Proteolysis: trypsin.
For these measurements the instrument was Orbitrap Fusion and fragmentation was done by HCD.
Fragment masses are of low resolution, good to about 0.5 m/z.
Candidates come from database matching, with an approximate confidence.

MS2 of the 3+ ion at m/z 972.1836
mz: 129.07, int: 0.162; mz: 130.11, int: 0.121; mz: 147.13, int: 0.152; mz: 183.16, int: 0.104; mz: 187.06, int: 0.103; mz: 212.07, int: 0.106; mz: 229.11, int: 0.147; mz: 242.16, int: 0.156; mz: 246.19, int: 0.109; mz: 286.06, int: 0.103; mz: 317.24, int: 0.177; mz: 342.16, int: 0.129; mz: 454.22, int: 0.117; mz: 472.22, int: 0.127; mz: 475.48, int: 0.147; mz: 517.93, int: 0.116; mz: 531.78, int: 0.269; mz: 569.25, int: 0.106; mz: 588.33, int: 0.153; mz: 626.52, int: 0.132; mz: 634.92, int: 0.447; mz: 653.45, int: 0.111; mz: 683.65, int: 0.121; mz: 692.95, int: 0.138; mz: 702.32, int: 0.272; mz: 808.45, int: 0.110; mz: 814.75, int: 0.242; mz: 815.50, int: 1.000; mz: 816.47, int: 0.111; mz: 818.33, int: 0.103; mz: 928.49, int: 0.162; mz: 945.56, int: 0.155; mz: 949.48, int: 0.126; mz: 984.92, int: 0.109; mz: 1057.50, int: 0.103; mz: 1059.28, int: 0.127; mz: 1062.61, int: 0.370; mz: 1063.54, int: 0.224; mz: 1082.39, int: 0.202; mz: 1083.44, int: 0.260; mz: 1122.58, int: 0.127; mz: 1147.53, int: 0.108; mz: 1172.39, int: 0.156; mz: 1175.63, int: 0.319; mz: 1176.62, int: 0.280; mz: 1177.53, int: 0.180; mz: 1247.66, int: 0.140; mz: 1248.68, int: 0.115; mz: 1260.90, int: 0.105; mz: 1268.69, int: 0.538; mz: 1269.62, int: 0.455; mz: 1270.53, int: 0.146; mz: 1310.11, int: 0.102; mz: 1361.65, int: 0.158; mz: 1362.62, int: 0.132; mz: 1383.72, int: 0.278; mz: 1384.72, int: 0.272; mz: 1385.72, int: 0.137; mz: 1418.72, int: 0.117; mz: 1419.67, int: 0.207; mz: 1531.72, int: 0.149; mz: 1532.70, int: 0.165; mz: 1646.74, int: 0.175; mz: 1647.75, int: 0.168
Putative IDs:
#1 LQQYREMLIADGIDPNELLNSLAAVK	99%
Theoretical neutral mass: 2913.5270 Da
Cleavages seen: 17 of 25
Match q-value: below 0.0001
Order taken from the database: L1-Q2, Q3-E6, A10-D11, P15-N16, S21-A23
Peak annotations: 129.07 [y1-H2O] | 147.13 [y1] | 229.11 [y2-NH3] | 242.16 [b2] | 246.19 [y2] | 317.24 [y3] | 342.16 [a3] | 475.48 [b7++] | 531.78 [b8++] | 588.33 [y6] | 634.92 [y12++] | 702.32 [y7] | 815.50 [y8] | 816.47 [y8 13C] | 818.33 [b6] | 928.49 [y9] | 949.48 [b7] | 984.92 [b17-H2O++] | 1057.50 [y10] | 1062.61 [b8] | 1063.54 [b8 13C] | 1175.63 [b9] | 1176.62 [b9 13C] | 1268.69 [y12] | 1269.62 [y12 13C] | 1361.65 [b11] | 1362.62 [b11 13C] | 1383.72 [y13] | 1418.72 [b12] | 1531.72 [b13] | 1532.70 [b13 13C] | 1646.74 [b14] | 1647.75 [b14 13C]